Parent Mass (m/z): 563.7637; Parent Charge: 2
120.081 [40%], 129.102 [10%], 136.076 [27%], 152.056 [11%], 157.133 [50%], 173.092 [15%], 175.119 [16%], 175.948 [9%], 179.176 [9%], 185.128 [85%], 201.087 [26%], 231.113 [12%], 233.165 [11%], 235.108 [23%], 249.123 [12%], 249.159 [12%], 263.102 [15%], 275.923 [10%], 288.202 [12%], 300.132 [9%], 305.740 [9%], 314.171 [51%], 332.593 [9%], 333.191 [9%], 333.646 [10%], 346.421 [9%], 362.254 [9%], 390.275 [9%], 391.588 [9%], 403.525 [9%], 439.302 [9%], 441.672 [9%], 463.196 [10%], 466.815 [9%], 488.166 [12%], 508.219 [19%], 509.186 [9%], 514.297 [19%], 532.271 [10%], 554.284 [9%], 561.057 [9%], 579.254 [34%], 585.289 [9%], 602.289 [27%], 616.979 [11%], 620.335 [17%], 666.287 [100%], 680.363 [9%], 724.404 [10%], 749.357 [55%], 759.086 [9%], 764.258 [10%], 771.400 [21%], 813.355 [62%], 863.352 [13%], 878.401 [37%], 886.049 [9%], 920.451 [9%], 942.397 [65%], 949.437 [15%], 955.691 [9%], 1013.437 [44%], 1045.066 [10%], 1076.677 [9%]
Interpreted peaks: 175.119 y(1), 508.219 y(4), 579.254 y(5), 666.287 y(6), 333.646 y(6)^2+, 813.355 y(7), 942.397 y(8), 1013.437 y(9), 185.128 b(2), 314.171 b(3), 602.289 y(6)-64, 749.357 y(7)-64, 878.401 y(8)-64, 949.437 y(9)-64, 157.133 a(2), 173.092 int(AE-28), 201.087 int(AE), 235.108 int(FS), 120.081 F immonium
Ranked matches:
1. IAEFSAEM(+15.99)GR | high
Molecular formula: C47H75N13O17S | Intensity explained: 61% | Taxon: Chlamydomonas reinhardtii | Stretches of unproven order: E7-G9

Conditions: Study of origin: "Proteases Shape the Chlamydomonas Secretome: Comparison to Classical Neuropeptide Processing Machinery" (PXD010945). Organism of origin: Chlamydomonas reinhardtii. Experimental condition: material: soluble secretome of mating gametes; extract: SDS-PAGE gel slice, tryptic digest. The digest was prepared with trypsin. MS instrument: Orbitrap Fusion.